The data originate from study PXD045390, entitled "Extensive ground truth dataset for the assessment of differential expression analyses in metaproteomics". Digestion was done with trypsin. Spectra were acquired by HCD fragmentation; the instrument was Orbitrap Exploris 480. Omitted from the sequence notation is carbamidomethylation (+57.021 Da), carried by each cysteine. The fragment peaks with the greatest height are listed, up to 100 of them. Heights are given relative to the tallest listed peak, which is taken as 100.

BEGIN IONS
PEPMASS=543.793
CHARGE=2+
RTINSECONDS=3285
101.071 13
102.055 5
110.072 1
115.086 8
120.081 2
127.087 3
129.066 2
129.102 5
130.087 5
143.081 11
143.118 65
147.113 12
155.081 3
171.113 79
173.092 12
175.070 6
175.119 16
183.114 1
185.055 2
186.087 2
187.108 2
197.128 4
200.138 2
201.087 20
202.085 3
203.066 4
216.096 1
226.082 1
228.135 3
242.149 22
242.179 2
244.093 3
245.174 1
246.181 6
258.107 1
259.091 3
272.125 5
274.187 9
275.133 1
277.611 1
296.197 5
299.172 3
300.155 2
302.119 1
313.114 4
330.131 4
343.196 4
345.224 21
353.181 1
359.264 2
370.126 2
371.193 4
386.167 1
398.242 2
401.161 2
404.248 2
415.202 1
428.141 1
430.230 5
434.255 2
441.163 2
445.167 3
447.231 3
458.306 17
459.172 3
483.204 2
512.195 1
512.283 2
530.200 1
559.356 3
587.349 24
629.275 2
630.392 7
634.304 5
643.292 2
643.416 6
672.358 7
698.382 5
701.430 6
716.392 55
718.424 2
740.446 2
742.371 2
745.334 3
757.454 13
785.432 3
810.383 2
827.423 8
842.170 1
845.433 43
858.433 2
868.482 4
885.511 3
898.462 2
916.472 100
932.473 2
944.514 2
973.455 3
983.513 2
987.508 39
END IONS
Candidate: VAAEEEIAVR
Posterior probability: 99%
Chemical formula: C46H79N13O17 | Share of listed intensity explained: 73% | Backbone bonds with an ion: 9 of 9 | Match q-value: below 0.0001 | Observed mass: 1085.571 Da
Assigned peaks:
102.055 → imm(E)
115.086 → int AA-28
143.081 → int AA
143.118 → a2
171.113 → b2
173.092 → int AE-28
175.119 → y1
201.087 → int AE
242.149 → b3
259.091 → int EE
272.125 → int AAE
274.187 → y2
330.131 → int AEE
343.196 → a4
345.224 → y3
353.181 → b4-18
371.193 → b4
458.306 → y4
459.172 → int AEEE
587.349 → y5
629.275 → b6
698.382 → y6-18
716.392 → y6
827.423 → y7-18
845.433 → y7
898.462 → y8-18
916.472 → y8
987.508 → y9
Looks chimeric with: GPM[Oxidation]IIEPGEK (2+), giving y1 147.113, b2 155.081, b3 302.119, b4 415.202, y4 430.230, y6 672.358, y8 932.473